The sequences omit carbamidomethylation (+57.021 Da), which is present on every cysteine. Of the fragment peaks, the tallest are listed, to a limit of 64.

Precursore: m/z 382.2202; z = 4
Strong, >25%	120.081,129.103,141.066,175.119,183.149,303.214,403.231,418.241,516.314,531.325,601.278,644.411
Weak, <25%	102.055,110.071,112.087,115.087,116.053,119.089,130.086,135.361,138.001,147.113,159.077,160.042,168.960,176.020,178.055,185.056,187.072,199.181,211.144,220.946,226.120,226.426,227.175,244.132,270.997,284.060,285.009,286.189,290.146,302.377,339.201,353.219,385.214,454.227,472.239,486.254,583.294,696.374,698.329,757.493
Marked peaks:
| m/z | ion |
|---|---|
| 147.113 | y1 |
| 303.214 | y2 |
| 418.241 | y3 |
| 531.325 | y4 |
| 644.411 | y5 |
| 757.493 | y6 |
| 187.072 | b2 |
| 129.103 | y1-H2O |
| 130.086 | y1-NH3 |
| 286.189 | y2-NH3 |
| 159.077 | a2 |
| 472.239 | int(DDKL) |
| 486.254 | int(DKLE) |
| 102.055 | imm E |
| 112.087 | imm R-NH3 |
Sequence: ADDKLEPIILDRK
Chance of being right: 0.99
PTMs: none | Elemental formula: C67H116N18O22 | Calculated mass: 1524.8512 Da | Bonds covered: 7 of 12 | Order not shown by the fragments: A1-D2, D3-P7

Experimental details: Cleavage enzyme: trypsin. Measurements were performed with Orbitrap Fusion as the instrument. Fragments with a clear isotope pattern were recalculated as singly charged ions.